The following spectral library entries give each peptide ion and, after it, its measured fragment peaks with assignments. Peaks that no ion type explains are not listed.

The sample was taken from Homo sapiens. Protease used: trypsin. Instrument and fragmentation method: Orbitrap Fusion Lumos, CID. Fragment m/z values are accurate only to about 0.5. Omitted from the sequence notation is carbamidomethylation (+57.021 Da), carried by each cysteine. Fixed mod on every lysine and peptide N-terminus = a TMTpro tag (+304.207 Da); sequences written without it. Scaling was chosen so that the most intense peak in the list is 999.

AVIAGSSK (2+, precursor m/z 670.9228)
348.01  148 a1
376.23  612 b1
451.25  66 y1
475.21  583 b2
538.37  270 y2
588.18  478 b3
659.35  413 b4
660.35  53 b4 M+1
662.04  469 parent-H2O^2
682.45  549 y4
753.33  908 y5
803.38  44 b6
866.47  602 y6
867.54  106 y6 M+1
890.57  202 b7
965.46  999 y7
Probability correct: 99%

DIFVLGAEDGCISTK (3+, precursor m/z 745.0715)
451.28  660 y1
452.23  162 y1 M+1
542.84  133 y7^2
552.31  499 y2
553.21  193 y2 M+1
575.32  304 b8^2
621.33  69 y3-H2O
639.28  999 y3
640.32  442 y3 M+1
661.29  301 b10^2
680.31  68 b3
779.40  453 b4
798.11  980 b12^2
832.82  323 b13-H2O^2 or b13-NH3^2
841.54  679 b13^2
892.45  316 b5
893.54  121 b5 M+1
Probability correct: 99%